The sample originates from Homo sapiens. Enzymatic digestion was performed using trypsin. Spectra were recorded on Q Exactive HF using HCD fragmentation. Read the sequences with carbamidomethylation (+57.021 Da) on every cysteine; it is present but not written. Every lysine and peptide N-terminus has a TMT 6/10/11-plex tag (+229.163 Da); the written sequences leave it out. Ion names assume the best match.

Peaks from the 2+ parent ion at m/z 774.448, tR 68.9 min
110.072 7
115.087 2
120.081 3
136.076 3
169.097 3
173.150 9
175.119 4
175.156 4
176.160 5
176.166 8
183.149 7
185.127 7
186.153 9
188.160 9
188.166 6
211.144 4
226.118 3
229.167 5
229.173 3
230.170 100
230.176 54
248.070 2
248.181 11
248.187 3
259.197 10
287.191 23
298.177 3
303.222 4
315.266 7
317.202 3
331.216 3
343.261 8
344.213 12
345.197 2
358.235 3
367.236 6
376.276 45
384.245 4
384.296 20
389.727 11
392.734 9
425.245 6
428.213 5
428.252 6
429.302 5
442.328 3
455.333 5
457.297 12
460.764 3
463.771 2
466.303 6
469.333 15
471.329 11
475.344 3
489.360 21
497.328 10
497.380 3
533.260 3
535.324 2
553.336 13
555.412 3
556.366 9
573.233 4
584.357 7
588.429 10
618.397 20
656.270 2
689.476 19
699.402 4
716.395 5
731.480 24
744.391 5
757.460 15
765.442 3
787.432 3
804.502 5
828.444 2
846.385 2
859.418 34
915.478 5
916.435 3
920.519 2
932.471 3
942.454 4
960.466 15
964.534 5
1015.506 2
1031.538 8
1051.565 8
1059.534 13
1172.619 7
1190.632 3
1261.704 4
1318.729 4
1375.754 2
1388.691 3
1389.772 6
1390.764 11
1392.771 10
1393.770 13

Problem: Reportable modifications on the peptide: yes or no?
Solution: No, there is none to report.

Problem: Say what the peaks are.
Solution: 376.276 y1 +K; 489.360 y2 +L; 588.429 y3 +V; 689.476 y4 +T; 804.502 y5 +D; 964.534 y6 +C; 1051.565 y7 +S; 1261.704 y9 +PL; 287.191 b1 +G; 384.245 b2 +P; 497.328 b3 +L; 584.357 b4 +S; 744.391 b5 +C; 859.418 b6 +D; 960.466 b7 +T; 1059.534 b8 +V; 1172.619 b9 +L; 942.454 b7-H2O; 259.197 a1; 469.333 a3; 556.366 a4; 716.395 a5; 932.471 a7; 1031.538 a8; 765.442 p-H2O^2; 298.177 int(PLS); 573.233 int(PLSCD); 230.170 whole tag

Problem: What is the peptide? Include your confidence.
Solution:
#1 GPLSCDTVLK (secure, 99%)

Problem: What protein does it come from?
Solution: Cyclin-G-associated kinase (GAK, O14976), residues 141 to 150.

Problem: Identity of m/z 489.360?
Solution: m/z 489.360 represents y2, namely the last 2 residues (LK), charge 1+.